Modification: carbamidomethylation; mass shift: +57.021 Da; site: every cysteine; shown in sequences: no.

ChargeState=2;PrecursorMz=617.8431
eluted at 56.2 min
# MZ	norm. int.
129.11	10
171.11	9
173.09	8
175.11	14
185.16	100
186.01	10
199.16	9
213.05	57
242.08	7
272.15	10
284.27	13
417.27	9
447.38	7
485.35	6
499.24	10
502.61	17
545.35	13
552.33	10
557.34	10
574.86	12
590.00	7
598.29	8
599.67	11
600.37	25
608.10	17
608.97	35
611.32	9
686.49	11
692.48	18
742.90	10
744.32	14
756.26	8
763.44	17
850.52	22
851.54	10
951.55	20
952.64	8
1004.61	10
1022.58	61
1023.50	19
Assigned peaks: 175.11 -> y1 +R, 417.27 -> y3 +LE, 545.35 -> y4 +Q, 692.48 -> y5 +F, 763.44 -> y6 +A, 850.52 -> y7 +S, 951.55 -> y8 +T, 1022.58 -> y9 +A, 213.05 -> b2 +LV, 284.27 -> b3 +A, 1004.61 -> y9-H2O, 185.16 -> a2, 608.97 -> p-H2O 2+, 851.54 -> y7 13C, 952.64 -> y8 13C, 1023.50 -> y9 13C
Best candidate: LVATSAFQLER
Posterior probability: 99%
Formula: C55H91N15O17 | Calculated mass: 1233.6717 Da | Bonds covered: 8 of 10 | Protein match: Ribonuclease E (rne, A0AAX3WBP7) | Organism: Methylorubrum extorquens | Residues the ladder does not order: L1-V2, L9-E10

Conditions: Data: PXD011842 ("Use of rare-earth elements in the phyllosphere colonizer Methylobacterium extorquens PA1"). Species sampled: Methylorubrum extorquens PA1. Experimental condition: strain: PA1; material: bacterial cells; setting: in planta (Arabidopsis thaliana phyllosphere). Peptides were generated by digestion with trypsin. Instrument and fragmentation method: Orbitrap Fusion, HCD. The fragment scans are low resolution (about ±0.5 m/z).